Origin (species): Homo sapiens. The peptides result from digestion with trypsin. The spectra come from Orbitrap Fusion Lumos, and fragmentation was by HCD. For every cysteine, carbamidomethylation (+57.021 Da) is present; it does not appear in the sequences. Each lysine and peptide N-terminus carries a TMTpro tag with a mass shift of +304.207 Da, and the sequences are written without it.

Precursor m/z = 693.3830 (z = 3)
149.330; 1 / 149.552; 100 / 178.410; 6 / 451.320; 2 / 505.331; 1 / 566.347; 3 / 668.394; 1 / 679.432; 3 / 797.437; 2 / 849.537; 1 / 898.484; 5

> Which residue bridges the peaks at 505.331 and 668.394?
Difference 163.063, in line with tyrosine (Y) (residue mass 163.063).

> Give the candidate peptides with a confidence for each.
SIYETPSM(ox)GLLDK
Match probability: 90%

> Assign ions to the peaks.
y1+ +K = 451.320, y2+ +D = 566.347, y3+ +L = 679.432, y5+ +GL = 849.537, b2+ +SI = 505.331, b3+ +Y = 668.394, b4+ +E = 797.437, b5+ +T = 898.484

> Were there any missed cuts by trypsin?
Zero missed sites.

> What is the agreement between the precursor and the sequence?
The error is +0.4 ppm, given a calculated m/z of 693.3827.